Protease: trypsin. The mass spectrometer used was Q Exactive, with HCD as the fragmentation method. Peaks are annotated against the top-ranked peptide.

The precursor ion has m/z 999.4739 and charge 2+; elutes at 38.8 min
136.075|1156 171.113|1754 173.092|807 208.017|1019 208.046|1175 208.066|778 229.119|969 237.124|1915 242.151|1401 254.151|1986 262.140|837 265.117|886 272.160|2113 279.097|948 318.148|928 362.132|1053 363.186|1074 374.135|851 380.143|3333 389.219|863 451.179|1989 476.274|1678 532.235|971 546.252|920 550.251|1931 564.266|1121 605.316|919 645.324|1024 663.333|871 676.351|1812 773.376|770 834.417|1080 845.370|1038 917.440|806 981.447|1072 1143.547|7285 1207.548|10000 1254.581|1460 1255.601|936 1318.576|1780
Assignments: y2 +DK at 262.140, y3 +T at 363.186, y4 +L at 476.274, y5 +E at 605.316, y6 +A at 676.351, y8 +SA at 834.417, y9 +M[+15.9949] at 981.447, y11 +PE at 1207.548, b2 +VA at 171.113, b3 +T at 272.160, b5 +YD at 550.251, b6 +L at 663.333, y11-CH4SO at 1143.547, y12-NH3 at 1318.576, b3-H2O at 254.151, b5-H2O at 532.235, b6-H2O at 645.324, b7-H2O at 773.376, int. AT at 173.092, int. DL at 229.119, int. TY-CO at 237.124, int. LQ at 242.151, int. TY at 265.117, int. YD at 279.097, int. TYD-H2O at 362.132, int. PEM[+15.9949] at 374.135, int. TYD at 380.143, int. ATYD at 451.179, immonium Y at 136.075
Proposed peptide: VATYDLQPEM[+15.9949]SAAELTDK (confidence 99%)
PTMs: oxidation on M10; Precursor mass error: +1.7 ppm; Backbone bonds with an ion: 12 of 17; Residues the ladder does not order: V1-A2, Y4-D5, P8-E9, S11-A12, D17-K18